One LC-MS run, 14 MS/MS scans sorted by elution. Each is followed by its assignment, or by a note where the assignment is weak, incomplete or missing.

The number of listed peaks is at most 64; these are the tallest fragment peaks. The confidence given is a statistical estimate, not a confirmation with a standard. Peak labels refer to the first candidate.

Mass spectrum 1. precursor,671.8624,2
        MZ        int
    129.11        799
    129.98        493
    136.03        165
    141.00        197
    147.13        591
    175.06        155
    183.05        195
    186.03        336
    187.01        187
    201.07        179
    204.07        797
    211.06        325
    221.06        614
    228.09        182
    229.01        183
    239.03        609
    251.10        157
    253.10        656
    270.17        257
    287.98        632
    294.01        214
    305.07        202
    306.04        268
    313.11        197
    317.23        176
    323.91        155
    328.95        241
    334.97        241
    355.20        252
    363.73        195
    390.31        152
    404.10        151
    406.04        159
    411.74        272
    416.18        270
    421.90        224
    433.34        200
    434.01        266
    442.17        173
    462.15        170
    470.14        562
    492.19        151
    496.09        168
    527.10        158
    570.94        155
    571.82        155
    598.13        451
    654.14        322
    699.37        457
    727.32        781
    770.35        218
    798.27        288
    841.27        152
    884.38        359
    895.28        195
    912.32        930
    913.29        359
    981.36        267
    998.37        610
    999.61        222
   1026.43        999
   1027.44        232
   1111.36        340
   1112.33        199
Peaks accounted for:
147.13  y1 +K
204.07  y2 +G
317.23  y3 +I
270.17  b2 +LR
470.14  b4 +AE
598.13  b5 +Q
727.32  b6 +Q[Deamidated]
798.27  b7 +A
912.32  b8 +N
1026.43  b9 +N
129.11  y1-H2O
186.03  y2-H2O
253.10  b2-NH3
895.28  b8-NH3
313.11  a3
442.17  a4
770.35  a7
913.29  b8 isotope
1027.44  b9 isotope
Plausible peptides:
* LRAEQQ[Deamidated]ANNIGK - 75%
* LRAEQQAN[Deamidated]NIGK - 10%
* LRAEQ[Deamidated]QANNIGK - 10%
The doubt is over which residue is modified.

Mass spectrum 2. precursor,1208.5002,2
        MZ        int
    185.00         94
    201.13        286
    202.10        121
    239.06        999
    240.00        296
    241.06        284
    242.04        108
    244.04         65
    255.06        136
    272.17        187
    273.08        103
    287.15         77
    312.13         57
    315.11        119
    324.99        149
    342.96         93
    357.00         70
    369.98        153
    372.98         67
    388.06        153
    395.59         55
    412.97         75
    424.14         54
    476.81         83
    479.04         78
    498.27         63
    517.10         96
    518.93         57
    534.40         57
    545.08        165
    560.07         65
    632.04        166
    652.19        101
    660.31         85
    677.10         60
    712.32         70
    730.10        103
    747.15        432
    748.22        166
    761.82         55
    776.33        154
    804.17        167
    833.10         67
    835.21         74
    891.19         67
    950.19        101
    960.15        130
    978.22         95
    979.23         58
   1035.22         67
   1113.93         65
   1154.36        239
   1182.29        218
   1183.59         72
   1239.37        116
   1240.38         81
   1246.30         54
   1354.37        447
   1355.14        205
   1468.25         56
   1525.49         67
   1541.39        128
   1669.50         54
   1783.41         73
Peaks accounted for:
1525.49  y16
545.08  b5
632.04  b6 +S
747.15  b7 +N[Deamidated]
804.17  b8 +G
891.19  b9 +S
978.22  b10 +S
1035.22  b11 +G
1182.29  b12 +F
1239.37  b13 +G
1354.37  b14 +D
255.06  b2-NH3
730.10  b7-NH3
960.15  b10-H2O
244.04  a2
388.06  a4
517.10  a5
950.19  a10
1154.36  a12
776.33  a8 or b16-H2O++
748.22  b7 isotope
979.23  b10 isotope
1240.38  b13 isotope
Plausible peptides:
* DRSGESN[Deamidated]GSSGFGDNTQLDSGGAEA - 98%
Elemental formula: C93H142N30O46
Explained intensity: 41%
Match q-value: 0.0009

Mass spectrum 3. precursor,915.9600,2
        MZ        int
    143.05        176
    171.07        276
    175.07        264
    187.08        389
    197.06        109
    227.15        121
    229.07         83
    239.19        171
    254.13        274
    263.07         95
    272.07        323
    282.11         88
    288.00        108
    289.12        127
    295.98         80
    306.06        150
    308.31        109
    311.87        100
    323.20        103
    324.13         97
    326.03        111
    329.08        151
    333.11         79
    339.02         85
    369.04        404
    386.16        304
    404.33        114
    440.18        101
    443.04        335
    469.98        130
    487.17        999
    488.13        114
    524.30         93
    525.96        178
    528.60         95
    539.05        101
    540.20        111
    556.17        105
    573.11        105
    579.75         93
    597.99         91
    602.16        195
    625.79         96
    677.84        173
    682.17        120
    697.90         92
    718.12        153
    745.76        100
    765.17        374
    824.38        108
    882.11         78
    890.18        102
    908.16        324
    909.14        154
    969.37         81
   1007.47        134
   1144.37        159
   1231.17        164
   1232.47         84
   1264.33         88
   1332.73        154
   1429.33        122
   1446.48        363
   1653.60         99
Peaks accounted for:
175.07  y1 +R
289.12  y2 +N
386.16  y3 +P
487.17  y4 +T
602.16  y5 +D
765.17  y6 +Y
908.16  y7 +E[Methyl]
1007.47  y8 +V
1144.37  y9 +H
1332.73  y11 +TS
1446.48  y12 +N
171.07  b2 +GI
272.07  b3 +T
824.38  b8
369.04  y3-NH3
254.13  b3-H2O
143.05  a2
488.13  y4 isotope
909.14  y7 isotope
Plausible peptides:
* GITINTSHVE[Methyl]YDTPNR - 90%
Elemental formula: C78H123N23O28
Explained intensity: 49%
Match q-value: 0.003

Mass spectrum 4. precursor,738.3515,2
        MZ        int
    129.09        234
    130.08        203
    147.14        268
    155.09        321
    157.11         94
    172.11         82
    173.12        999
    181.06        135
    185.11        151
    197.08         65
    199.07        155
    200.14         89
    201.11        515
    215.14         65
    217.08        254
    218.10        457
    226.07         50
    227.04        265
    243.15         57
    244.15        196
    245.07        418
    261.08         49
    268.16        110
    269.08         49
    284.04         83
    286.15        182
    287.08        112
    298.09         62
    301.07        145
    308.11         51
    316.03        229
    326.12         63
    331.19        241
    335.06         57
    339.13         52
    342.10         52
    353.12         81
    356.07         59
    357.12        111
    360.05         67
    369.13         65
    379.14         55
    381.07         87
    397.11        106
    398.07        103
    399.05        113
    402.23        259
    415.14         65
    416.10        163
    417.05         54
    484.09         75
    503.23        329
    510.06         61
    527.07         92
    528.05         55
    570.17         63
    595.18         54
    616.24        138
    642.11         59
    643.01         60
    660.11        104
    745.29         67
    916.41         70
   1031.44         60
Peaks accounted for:
147.14  y1 +K
218.10  y2 +A
331.19  y3 +L
402.23  y4 +A
503.23  y5 +T
616.24  y6 +I
745.29  y7 +E
916.41  y9 +GN
1031.44  y10 +D
201.11  b2 +AE
316.03  b3 +D
129.09  y1-H2O
298.09  b3-H2O
173.12  a2
Plausible peptides:
* AEDEDGNEITALAK - 99%
Elemental formula: C60H98N16O27
Explained intensity: 42%
Termini: one end was not made by the enzyme

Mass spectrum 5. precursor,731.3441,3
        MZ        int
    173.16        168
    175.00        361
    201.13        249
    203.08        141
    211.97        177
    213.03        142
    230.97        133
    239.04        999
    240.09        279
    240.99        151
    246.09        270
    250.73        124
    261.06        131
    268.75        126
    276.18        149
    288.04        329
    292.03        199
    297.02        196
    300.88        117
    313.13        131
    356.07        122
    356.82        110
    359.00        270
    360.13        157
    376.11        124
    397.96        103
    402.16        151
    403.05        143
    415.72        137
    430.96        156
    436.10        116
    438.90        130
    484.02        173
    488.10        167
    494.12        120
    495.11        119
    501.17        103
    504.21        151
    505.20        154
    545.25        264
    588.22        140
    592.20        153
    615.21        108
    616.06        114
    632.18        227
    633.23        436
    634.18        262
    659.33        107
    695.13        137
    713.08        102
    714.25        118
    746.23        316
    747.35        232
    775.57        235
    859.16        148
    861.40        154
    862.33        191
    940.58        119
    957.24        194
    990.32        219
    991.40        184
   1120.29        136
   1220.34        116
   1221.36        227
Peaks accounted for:
175.00  y1 +R
246.09  y2 +A
504.21  y4 +EE
633.23  y5 +E
746.23  y6 +I
861.40  y7 +D
990.32  y8 +E
201.13  b2 +VT
501.17  b5 +GQN[Deamidated]
615.21  y5-H2O
Plausible peptides:
* VTGQN[Deamidated]PNFLTEEDIEEEAR - 50%
* VTGQ[Deamidated]NPNFLTEEDIEEEAR - 45%
The doubt is over which residue is modified.

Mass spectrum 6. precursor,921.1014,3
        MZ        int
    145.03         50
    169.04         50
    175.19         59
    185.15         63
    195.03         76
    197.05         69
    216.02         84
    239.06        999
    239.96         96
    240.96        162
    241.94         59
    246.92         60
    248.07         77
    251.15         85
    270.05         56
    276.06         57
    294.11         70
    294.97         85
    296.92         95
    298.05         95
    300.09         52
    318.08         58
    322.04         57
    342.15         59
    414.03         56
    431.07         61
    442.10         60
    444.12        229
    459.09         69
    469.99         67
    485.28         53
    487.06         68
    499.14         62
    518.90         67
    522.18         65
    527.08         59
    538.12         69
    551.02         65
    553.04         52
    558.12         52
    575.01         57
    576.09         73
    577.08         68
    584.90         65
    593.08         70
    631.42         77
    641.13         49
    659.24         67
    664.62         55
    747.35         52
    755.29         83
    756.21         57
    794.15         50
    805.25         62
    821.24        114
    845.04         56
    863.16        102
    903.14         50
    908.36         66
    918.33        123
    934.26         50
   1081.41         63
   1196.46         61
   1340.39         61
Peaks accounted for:
248.07  y2 +TK
444.12  y4 +PV
558.12  y5 +N
659.24  y6 +T
431.07  y8++ +N[Deamidated]S
918.33  y9 +G
1081.41  y10 +Y
1196.46  y11 +D
145.03  b2 +GS
487.06  b5 +DNI
Plausible peptides:
* GSDNIWYTAVVNTGSDYGN[Deamidated]STNPVTK - 60%
* GSDNIWYTAVVNTGSDYGNSTN[Deamidated]PVTK - 15%
The doubt is over which residue is modified.

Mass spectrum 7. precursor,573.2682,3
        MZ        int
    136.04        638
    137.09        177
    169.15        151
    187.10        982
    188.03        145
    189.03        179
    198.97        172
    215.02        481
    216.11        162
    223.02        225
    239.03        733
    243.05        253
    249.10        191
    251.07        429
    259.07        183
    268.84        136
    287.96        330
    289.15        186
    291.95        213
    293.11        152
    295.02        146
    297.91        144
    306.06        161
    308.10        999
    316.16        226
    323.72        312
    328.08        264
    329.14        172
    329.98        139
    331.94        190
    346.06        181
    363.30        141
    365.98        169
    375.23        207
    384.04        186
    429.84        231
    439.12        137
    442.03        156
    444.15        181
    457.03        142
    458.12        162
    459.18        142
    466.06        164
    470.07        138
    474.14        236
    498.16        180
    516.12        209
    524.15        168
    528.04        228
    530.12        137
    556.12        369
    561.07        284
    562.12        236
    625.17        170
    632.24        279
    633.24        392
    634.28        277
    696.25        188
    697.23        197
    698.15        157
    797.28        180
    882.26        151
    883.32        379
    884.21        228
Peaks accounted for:
375.23  y3 +VTR
625.17  y5 +CM[Oxidation]
696.25  y6 +A
215.02  b2 +DV
328.08  b3 +I
439.12  b4-H2O
187.10  a2
136.04  immonium Y
Plausible peptides:
* DVIESEVSYACM[Oxidation]VTR - 99%
Elemental formula: C71H116N18O27S2
Explained intensity: 19%
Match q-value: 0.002

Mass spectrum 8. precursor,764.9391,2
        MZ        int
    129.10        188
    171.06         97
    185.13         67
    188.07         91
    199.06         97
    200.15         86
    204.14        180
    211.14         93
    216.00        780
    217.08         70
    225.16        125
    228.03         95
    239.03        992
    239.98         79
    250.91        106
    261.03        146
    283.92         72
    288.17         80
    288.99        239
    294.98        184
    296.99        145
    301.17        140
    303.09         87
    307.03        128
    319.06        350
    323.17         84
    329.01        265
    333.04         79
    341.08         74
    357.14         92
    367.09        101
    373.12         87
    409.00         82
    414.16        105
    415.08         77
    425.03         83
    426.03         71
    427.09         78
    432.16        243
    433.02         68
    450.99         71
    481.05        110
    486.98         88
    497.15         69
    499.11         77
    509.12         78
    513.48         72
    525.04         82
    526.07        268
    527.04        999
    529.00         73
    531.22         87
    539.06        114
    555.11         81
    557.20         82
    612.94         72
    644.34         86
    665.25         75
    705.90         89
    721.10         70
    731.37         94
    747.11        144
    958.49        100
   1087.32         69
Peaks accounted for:
204.14  y2 +GK
319.06  y3 +N[Deamidated]
432.16  y4 +I
531.22  y5 +V
644.34  y6 +L
731.37  y7 +S
958.49  y9 +NL
216.00  b2 +TN
329.01  b3 +I
129.10  y1-H2O
199.06  b2-NH3
188.07  a2
301.17  a3 or y3-H2O
414.16  a4 or y4-H2O
433.02  y4 isotope
Plausible peptides:
* TNILENLSLVIN[Deamidated]GK - 98%
Elemental formula: C67H117N17O23
Explained intensity: 30%
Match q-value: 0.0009

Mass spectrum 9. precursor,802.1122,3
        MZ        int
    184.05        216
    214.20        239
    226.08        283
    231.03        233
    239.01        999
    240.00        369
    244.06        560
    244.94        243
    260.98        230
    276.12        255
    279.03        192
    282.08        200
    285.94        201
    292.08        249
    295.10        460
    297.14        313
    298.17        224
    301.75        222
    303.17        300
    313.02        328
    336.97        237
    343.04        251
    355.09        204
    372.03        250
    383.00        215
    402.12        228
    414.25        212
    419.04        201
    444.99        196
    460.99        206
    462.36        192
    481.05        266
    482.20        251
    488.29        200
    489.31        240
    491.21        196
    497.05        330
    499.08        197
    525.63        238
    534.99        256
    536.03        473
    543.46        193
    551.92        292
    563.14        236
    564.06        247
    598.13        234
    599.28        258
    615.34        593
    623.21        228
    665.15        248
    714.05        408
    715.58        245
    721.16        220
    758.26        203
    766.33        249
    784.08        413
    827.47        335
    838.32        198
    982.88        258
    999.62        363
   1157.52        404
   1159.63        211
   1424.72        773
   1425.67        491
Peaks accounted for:
303.17  y2 +KR
402.12  y3 +V
615.34  y5 +NV
827.47  y7 +LV
414.25  y7++
999.62  y9 +TA
1157.52  y11 +GT
1424.72  y14 +PAV
721.16  y20+++
244.06  b2 +DQ
372.03  b3 +Q
226.08  b2-H2O
355.09  b3-NH3
491.21  a4 or b8++
1425.67  y14 isotope
Plausible peptides:
* DQQFGEFKPAVGTTALVNVVKR - 90%
Elemental formula: C108H174N30O32
Explained intensity: 29%
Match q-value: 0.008
Termini: one end was not made by the enzyme

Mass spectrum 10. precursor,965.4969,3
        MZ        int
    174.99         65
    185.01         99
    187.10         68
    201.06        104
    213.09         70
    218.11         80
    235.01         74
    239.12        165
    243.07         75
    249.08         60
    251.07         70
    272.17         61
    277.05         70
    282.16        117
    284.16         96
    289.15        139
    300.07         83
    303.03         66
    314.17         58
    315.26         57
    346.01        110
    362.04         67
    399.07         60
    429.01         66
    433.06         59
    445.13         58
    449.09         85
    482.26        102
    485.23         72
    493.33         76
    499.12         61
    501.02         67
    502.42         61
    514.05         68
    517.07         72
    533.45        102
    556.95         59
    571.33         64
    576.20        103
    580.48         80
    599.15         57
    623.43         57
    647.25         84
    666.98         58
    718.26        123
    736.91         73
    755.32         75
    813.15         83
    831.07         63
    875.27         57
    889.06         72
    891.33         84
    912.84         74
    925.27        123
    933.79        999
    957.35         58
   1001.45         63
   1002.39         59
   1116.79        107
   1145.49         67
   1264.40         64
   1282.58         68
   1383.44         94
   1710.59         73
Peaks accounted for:
218.11  y2 +AK
289.15  y3 +A
576.20  y6 +GTE
647.25  y7 +A
718.26  y8 +A
1001.45  y11 +ALV
1145.49  y13 +GS
1282.58  y14 +H
1116.79  y23++
201.06  b2 +LS
239.12  b4++ +M[Oxidation]E
272.17  y3-NH3
449.09  a4
Plausible peptides:
* LSM[Oxidation]ESVLVTVTATM[Dioxidation]THGSALVAAGTEAAK - 35%

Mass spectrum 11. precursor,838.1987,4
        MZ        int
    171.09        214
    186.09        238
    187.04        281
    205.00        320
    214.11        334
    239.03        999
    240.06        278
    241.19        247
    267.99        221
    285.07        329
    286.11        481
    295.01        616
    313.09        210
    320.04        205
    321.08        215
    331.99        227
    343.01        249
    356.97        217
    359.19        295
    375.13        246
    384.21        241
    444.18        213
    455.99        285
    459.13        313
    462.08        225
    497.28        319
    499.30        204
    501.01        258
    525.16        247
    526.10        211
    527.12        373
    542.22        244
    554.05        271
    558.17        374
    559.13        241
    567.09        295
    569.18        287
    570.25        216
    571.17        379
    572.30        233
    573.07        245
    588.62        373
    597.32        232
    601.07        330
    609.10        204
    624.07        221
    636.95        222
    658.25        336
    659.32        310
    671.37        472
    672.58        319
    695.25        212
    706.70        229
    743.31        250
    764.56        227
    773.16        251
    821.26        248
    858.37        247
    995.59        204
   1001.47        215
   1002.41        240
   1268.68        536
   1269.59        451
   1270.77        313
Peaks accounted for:
459.13  y4
558.17  y5 +V
671.37  y6 +L
1001.47  y10
1268.68  y13 +PAV
187.04  b2 +AD
286.11  b3 +V
356.97  b4 +A
267.99  b3-H2O
1269.59  y13 isotope
Plausible peptides:
* ADVANVVGFIDDQQFGEFKPAVGTTALVNVVK via the M+1 peak - 85%
Elemental formula: C152H238N38O47
Explained intensity: 19%

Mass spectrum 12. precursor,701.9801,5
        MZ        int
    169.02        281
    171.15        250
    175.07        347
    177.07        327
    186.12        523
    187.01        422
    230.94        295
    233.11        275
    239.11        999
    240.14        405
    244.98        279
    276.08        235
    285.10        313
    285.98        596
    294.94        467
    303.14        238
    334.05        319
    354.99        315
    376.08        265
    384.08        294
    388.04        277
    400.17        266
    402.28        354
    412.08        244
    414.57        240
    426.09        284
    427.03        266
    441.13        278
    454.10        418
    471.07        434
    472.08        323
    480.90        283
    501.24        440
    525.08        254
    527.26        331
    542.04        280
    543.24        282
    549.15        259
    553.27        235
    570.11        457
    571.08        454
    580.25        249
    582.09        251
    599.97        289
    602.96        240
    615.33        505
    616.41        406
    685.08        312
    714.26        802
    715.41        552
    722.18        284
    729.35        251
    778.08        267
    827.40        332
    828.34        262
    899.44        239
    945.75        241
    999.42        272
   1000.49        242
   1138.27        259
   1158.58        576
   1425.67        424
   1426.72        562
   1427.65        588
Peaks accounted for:
175.07  y1 +R
303.14  y2 +K
402.28  y3 +V
501.24  y4 +V
899.44  y8
1158.58  y11 +GTT
1425.67  y14 +PAV
285.98  b3 +ADV
471.07  b5 +AN
570.11  b6 +V
285.10  y2-H2O
384.08  y3-H2O
169.02  b2-H2O
553.27  b6-NH3
Plausible peptides:
* ADVANVVGFIDDQQFGEFKPAVGTTALVN[Deamidated]VVKR - 85%
Elemental formula: C158H249N41O49
Explained intensity: 23%
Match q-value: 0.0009

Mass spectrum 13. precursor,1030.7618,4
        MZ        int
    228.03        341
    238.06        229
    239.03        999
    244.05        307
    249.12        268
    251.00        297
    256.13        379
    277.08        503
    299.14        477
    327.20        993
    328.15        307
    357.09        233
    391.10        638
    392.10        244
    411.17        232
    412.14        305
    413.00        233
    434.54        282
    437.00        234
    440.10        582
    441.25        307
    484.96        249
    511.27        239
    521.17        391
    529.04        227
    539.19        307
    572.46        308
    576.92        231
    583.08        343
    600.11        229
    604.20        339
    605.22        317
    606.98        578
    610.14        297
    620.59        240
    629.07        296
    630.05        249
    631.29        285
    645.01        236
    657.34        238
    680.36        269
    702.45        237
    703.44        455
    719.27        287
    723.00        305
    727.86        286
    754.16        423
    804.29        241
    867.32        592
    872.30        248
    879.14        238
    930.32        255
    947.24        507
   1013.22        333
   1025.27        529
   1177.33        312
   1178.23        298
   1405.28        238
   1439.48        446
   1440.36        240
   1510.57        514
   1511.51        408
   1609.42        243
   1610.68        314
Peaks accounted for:
604.20  y5
719.27  y6 +D
947.24  y9 +GNG
1177.33  y11 +TE
1439.48  y13 +FD
1510.57  y14 +A
1025.27  y20++
754.16  b6
867.32  b7 +I
434.54  b7++
572.46  b9++ +FE
629.07  b10++ +N
872.30  y8-H2O
930.32  y9-NH3
1405.28  b24-H2O++
1440.36  y13 isotope
1511.51  y14 isotope
Plausible peptides:
* LM[Oxidation]HNQNIFENFYYLNIPTGALVAFDTEGNGDKEVTK via the M+1 peak - 80%

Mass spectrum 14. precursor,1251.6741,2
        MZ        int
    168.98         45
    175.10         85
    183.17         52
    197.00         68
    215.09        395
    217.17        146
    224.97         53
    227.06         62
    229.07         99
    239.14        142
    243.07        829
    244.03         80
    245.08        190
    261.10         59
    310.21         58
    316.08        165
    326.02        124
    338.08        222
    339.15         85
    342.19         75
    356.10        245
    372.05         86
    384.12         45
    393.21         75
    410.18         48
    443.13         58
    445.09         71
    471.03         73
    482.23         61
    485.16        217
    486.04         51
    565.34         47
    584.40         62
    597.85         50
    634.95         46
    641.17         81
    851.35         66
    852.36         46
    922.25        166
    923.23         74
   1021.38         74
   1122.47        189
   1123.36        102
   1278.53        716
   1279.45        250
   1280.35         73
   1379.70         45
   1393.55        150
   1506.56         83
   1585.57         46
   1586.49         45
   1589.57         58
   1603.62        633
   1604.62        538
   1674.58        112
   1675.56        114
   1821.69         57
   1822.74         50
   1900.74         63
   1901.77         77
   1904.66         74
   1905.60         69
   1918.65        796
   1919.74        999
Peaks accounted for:
175.10  y1 +R
393.21  y3 +AF
851.35  y7
922.25  y8 +A
1021.38  y9 +V
1122.47  y10 +T
1278.53  y12 +GV
1393.55  y13 +D
1506.56  y14 +L
1603.62  y15 +P
1674.58  y16 +A
1821.69  y17 +F
1918.65  y18 +P
243.07  b2 +EI
356.10  b3 +I
485.16  b4 +E
584.40  b5 +V
1585.57  y15-H2O
1900.74  y18-H2O
224.97  b2-H2O
338.08  b3-H2O
215.09  a2
486.04  b4 isotope
852.36  y7 isotope
923.23  y8 isotope
1123.36  y10 isotope
1279.45  y12 isotope
1586.49  y15-H2O isotope
1604.62  y15 isotope
1675.56  y16 isotope
1822.74  y17 isotope
1919.74  y18 isotope
Plausible peptides:
* EIIEVPFAPLDGVTVASEVE[Methyl]AFR - 65%
* EIIEVPFAPLDGVTVASE[Methyl]VEAFR - 25%
The doubt is over which residue is modified.

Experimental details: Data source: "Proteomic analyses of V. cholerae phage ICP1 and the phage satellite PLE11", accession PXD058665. Species in the dataset: Vibrio cholerae O1 biovar El Tor str. N16961 and Vibrio phage ICP1_2006_E. Sample conditions: strain: ICP1_2006_Dha_E deltaCRISPR deltacas2-3; material: purified ICP1 virions; genotype: PLE-negative host; treatment: infection with ICP1_2006_Dha_E deltaCRISPR deltacas2-3 at MOI 2.5. Proteolysis was carried out with trypsin. Acquisition details: instrument Orbitrap Fusion Lumos, fragmentation HCD. Low-resolution MS/MS; allow 0.5 m/z on fragment masses.